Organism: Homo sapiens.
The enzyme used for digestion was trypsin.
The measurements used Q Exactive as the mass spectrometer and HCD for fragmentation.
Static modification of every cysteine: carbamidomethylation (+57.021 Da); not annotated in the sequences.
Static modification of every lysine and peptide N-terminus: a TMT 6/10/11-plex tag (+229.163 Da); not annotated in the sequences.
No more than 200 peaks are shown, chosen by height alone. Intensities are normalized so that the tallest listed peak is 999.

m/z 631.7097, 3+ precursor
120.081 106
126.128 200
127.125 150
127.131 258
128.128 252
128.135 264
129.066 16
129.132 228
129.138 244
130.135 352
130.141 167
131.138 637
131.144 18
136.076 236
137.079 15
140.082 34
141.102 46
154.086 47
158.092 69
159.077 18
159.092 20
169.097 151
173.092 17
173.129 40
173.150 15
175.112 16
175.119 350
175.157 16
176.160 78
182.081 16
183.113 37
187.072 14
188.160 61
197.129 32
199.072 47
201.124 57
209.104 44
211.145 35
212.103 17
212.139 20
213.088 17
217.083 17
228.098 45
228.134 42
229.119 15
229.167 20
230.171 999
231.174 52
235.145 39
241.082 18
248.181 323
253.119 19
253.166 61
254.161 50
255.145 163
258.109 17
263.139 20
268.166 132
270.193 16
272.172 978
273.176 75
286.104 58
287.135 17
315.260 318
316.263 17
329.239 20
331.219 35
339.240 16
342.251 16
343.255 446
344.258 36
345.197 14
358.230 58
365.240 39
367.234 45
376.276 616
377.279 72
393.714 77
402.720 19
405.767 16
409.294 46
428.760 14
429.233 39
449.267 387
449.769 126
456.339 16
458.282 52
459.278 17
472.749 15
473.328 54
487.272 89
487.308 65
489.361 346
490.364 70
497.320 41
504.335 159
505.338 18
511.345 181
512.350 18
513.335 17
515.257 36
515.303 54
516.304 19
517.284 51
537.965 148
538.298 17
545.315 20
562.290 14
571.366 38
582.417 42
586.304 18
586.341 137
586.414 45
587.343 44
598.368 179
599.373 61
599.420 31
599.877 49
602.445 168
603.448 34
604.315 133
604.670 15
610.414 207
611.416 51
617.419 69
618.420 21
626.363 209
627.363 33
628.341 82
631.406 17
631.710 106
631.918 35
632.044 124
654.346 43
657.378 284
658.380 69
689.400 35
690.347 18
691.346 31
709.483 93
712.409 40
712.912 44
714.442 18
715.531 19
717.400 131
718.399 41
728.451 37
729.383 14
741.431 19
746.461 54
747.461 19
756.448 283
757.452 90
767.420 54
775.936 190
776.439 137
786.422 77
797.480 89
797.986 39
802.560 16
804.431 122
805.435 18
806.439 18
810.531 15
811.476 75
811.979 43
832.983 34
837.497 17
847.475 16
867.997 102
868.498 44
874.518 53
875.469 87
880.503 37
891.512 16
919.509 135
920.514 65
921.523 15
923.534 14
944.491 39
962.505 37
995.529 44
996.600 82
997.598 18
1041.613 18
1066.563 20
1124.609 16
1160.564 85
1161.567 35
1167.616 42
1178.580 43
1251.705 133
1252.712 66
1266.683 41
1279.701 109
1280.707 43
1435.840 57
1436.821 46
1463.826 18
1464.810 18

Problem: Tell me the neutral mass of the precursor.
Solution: (m/z − 1.00728) × 3 = 1892.107 Da.

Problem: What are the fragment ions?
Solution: y1 at 175.119; y2 at 272.172; y4 at 515.257; y5 at 628.341; y7++ at 449.267; y14++ at 775.936; b1 at 343.255; b3 at 511.345; b4 at 610.414; b5 at 709.483; b6 at 810.531; b8 at 996.600; b13++ at 811.476; y1-NH3 at 158.092; y2-H2O at 254.161; y2-NH3 at 255.145; y6-NH3 at 767.420; y7-NH3 at 880.503; y8-NH3 at 995.529; y9-NH3 at 1066.563; y10-NH3 at 1167.616; y11-NH3 at 1266.683; a1 at 315.260; a4 at 582.417; parent+++ at 631.710; internal PAV at 268.166; internal PAVV at 367.234; internal LRLN at 497.320; intact tag at 230.171; reporter ion at 126.128; reporter ion at 127.125; reporter ion at 127.131; reporter ion at 128.128; reporter ion at 128.135; reporter ion at 129.132; reporter ion at 129.138; reporter ion at 130.135; reporter ion at 130.141; reporter ion at 131.138; reporter ion at 131.144; intact tag iso1 at 231.174; y2 iso1 at 273.176; a1 iso1 at 316.263; b1 iso1 at 344.258; y7++ iso1 at 449.769; b3 iso1 at 512.350; b4 iso1 at 611.416; parent+++ iso1 at 632.044; y14++ iso1 at 776.439; b13++ iso1 at 811.979; b8 iso1 at 997.598

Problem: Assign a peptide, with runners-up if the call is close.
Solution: LPAVVTADLRLNEPR
Certainty: secure, 99%
Not ruled out: -

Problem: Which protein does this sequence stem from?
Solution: Electron transfer flavoprotein subunit beta (ETFB, P38117), residues 177 to 191.

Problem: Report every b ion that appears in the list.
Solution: b1, b3, b4, b5, b6, b8 and b13.

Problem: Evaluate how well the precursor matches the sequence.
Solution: +1.4 ppm, based on a calculated m/z of 631.7088.

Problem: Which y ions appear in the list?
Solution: y1, y2, y4, y5, y7 and y14.